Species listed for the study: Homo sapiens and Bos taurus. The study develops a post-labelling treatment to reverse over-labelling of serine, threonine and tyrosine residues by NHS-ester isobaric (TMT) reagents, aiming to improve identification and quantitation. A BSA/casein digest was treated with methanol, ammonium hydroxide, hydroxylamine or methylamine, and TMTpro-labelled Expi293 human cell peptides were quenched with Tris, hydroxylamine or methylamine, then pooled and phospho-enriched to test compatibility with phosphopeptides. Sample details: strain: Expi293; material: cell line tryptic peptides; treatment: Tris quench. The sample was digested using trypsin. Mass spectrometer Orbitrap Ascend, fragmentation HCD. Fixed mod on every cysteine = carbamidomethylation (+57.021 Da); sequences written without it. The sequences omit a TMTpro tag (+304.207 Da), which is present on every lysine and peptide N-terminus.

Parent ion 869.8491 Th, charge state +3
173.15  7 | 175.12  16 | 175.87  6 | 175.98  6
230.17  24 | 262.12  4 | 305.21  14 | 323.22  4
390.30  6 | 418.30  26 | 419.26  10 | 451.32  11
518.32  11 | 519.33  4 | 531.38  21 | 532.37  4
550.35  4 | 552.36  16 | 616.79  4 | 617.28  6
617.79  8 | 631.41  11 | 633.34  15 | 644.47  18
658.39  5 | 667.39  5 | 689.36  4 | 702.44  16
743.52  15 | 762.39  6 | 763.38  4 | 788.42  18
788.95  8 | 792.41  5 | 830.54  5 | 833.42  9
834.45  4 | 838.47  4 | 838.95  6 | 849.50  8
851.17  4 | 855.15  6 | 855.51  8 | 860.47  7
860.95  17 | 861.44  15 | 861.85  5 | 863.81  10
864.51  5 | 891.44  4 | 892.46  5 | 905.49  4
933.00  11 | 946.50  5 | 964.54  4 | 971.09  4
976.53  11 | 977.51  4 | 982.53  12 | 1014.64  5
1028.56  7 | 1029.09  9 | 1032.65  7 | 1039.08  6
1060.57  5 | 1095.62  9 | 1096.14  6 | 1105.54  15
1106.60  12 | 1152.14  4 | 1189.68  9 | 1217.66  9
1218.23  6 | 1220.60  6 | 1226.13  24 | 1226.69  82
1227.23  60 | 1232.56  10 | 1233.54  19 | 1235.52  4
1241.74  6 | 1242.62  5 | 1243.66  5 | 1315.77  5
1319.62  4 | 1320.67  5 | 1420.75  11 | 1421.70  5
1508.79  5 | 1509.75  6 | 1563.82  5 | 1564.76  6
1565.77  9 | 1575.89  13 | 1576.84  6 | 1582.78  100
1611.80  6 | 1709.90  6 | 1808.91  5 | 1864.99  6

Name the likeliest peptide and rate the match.
LLIVSTTPYSEKDTK (confident)

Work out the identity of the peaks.
305.21 = whole tag, 390.30 = a1, 418.30 = b1, 451.32 = y1, 531.38 = b2, 550.35 = y4^2, 552.36 = y2, 644.47 = b3, 658.39 = y6^2, 667.39 = y3, 838.95 = y9^2, 933.00 = y11^2, 971.09 = b12^2, 982.53 = y12^2, 1014.64 = b7-H2O, 1032.65 = b7, 1039.08 = y13^2, 1095.62 = y14^2, 1315.77 = y6, 1575.89 = y8, 1864.99 = y11